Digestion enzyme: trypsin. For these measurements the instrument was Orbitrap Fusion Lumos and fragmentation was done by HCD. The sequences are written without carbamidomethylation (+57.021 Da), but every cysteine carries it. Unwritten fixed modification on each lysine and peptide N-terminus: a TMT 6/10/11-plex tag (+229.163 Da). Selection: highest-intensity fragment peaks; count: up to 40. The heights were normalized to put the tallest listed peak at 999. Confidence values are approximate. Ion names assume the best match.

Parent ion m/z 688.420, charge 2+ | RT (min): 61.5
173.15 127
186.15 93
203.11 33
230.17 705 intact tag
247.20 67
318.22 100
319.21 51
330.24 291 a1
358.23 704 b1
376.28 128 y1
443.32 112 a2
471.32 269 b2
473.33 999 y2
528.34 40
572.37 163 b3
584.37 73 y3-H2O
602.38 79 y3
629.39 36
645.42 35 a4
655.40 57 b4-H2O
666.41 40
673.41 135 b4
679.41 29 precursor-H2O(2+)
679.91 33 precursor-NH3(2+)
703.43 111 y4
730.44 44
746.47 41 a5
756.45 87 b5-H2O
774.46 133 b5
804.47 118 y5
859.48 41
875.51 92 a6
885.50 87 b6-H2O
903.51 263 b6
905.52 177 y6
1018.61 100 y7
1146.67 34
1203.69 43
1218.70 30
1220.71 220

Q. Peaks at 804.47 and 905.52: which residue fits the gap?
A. Delta = 101.05; match: threonine (T) (residue mass 101.05).

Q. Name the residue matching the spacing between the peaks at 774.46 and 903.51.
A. The interval measures 129.05 and matches glutamate (E), residue mass 129.04.

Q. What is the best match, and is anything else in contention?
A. QITTTEPK
Confidence in the match: very strong
Not ruled out: n/a